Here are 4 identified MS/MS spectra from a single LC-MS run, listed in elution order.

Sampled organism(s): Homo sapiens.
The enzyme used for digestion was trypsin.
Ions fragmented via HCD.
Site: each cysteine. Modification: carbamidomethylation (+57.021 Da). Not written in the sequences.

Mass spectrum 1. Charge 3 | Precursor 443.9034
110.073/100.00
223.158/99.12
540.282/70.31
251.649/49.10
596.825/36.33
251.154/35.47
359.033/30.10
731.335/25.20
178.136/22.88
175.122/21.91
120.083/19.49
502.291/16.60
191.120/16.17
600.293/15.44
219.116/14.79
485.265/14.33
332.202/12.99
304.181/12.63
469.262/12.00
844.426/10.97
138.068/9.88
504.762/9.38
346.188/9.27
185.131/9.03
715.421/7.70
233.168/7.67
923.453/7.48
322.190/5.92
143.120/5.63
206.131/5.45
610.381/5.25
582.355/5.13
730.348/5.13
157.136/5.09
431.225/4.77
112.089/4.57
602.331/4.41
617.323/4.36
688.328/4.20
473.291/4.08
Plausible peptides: {"HIAFIMDGNRR": "99%"}
Monoisotopic mass: 1328.6772 Da
Fragment annotation:
110.073  Imm-H
112.089  Imm-R-NH3
120.083  Imm-F
157.136  int IA-CO
175.122  y(1)
185.131  int IA
191.120  int AF-CO
219.116  int AF
223.158  a(2)
251.154  b(2)
251.649  y(4) 2+
304.181  b(3)-H2O
322.190  b(3)
332.202  int IAF
431.225  y(7) 2+
469.262  b(4)
485.265  y(4)-NH3
502.291  y(4)
504.762  y(8) 2+
540.282  y(9) 2+
596.825  y(10) 2+
600.293  y(5)-NH3
617.323  y(5)
730.348  y(6)-H2O
731.335  y(6)-NH3
844.426  y(7)-NH3

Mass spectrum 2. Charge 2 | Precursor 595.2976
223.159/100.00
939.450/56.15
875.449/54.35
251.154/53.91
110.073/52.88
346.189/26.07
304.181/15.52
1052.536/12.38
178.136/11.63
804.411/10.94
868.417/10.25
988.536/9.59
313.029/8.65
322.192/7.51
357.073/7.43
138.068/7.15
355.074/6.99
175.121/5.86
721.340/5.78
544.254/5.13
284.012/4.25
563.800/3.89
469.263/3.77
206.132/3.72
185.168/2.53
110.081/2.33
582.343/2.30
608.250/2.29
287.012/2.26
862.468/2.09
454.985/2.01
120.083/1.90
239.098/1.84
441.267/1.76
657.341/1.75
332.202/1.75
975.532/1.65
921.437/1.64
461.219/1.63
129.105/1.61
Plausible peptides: {"HIAFIM(ox)DGNR": "99%"}
Monoisotopic mass: 1188.5710 Da
Fragment annotation:
110.073  Imm-H
120.083  Imm-F
175.121  y(1)
223.159  a(2)
251.154  b(2)
304.181  b(3)-H2O
322.192  b(3)
332.202  int IAF
346.189  y(3)
441.267  a(4)
461.219  y(4)
469.263  b(4)
544.254  y(5)-CH4SO
582.343  b(5)
608.250  y(5)
657.341  y(6)-CH4SO
721.340  y(6)
804.411  y(7)-CH4SO
868.417  y(7)
875.449  y(8)-CH4SO
921.437  y(8)-H2O
939.450  y(8)
988.536  y(9)-CH4SO
1052.536  y(9)

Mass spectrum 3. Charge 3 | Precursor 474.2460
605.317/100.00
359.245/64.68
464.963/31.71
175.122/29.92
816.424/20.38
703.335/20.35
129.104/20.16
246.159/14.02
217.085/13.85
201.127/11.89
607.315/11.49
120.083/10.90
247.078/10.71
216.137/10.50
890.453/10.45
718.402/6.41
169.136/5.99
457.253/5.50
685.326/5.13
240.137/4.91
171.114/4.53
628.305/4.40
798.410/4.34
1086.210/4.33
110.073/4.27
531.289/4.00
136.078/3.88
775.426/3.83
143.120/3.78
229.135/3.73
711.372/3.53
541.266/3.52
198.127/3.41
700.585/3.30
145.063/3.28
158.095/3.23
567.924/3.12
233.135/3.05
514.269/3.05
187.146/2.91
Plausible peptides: {"SKSEVDGLMDLAR": "95%"}
Monoisotopic mass: 1419.7028 Da
Fragment annotation:
143.120  int GL-CO
158.095  y(1)-NH3
171.114  int GL
175.122  y(1)
198.127  b(2)-H2O
216.137  b(2)
217.085  int SE
229.135  y(2)-NH3
246.159  y(2)
247.078  int MD
359.245  y(3)
531.289  b(5)
605.317  y(5)
628.305  b(6)-H2O
685.326  b(7)-H2O
703.335  b(7)
718.402  y(6)
775.426  y(7)
798.410  b(8)-H2O
816.424  b(8)
890.453  y(8)

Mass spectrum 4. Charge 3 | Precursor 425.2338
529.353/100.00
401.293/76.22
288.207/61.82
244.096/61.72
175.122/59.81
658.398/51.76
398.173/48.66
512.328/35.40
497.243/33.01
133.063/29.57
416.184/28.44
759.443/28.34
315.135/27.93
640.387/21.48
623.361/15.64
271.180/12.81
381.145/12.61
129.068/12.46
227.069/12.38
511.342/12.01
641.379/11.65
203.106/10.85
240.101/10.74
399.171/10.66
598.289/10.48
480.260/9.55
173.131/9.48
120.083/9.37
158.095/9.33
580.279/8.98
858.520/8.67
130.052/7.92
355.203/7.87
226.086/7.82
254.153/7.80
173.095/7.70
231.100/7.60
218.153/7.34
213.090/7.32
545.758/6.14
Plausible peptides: {"DQATVTEQLLR": "99%"}
Monoisotopic mass: 1272.6674 Da
Fragment annotation:
158.095  y(1)-NH3
173.095  int AT
175.122  y(1)
203.106  int TE-CO
213.090  int TE-H2O
226.086  b(2)-H2O
227.069  b(2)-NH3
231.100  int TE
244.096  b(2)
271.180  y(2)-NH3
288.207  y(2)
315.135  b(3)
398.173  b(4)-H2O
401.293  y(3)
416.184  b(4)
497.243  b(5)-H2O
511.342  y(4)-H2O
512.328  y(4)-NH3
529.353  y(4)
598.289  b(6)-H2O
640.387  y(5)-H2O
658.398  y(5)
759.443  y(6)
858.520  y(7)